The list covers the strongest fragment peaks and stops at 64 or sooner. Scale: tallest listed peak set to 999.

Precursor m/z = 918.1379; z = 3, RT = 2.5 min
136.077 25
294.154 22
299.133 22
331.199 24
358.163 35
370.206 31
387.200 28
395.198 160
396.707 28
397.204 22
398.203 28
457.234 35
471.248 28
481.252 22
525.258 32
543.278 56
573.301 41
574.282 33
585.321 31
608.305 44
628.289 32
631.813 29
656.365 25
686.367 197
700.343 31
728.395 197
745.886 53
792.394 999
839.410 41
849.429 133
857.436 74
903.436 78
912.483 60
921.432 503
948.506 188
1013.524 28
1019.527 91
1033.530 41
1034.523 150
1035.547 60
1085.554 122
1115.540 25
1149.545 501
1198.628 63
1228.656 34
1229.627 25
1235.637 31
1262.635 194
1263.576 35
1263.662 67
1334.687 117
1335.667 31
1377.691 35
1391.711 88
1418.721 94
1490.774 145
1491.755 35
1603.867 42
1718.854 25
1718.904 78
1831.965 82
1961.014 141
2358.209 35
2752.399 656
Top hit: TKDDLIYVASEVGVLDIEPSNVTM(ox)K 99%
Modifications: oxidation on M24 | Elemental formula: C120H198N28O43S | Calculated mass: 2751.3888 Da | Bonds covered: 14 of 24 | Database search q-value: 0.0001 | Observed mass: 2751.392 Da
What each peak is:
m/z 136.077: imm Y
m/z 299.133: int. PSN
m/z 331.199: y3-CH4SO+
m/z 358.163: int. DIE
m/z 395.198: y3+
m/z 396.707: y7++
m/z 398.203: int. PSNV
m/z 471.248: int. LDIE
m/z 608.305: y5+
m/z 631.813: y11++
m/z 686.367: b6+
m/z 728.395: y7-CH4SO+
m/z 745.886: b14++
m/z 792.394: y7+
m/z 849.429: b7+
m/z 857.436: y8-CH4SO+
m/z 903.436: y8-H2O+
m/z 921.432: y8+
m/z 948.506: b8+
m/z 1019.527: b9+
m/z 1034.523: y9+
m/z 1085.554: y10-CH4SO+
m/z 1149.545: y10+
m/z 1198.628: y11-CH4SO+
m/z 1235.637: b11+
m/z 1262.635: y11+
m/z 1334.687: b12+
m/z 1391.711: b13+
m/z 1418.721: y13+
m/z 1490.774: b14+
m/z 1603.867: b15+
m/z 1718.904: b16+
m/z 1831.965: b17+
m/z 1961.014: b18+
m/z 2358.209: b22+
m/z 2752.399: parent+

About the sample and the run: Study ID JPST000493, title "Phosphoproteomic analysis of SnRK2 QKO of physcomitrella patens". The digestion used trypsin. Spectra from TripleTOF 5600.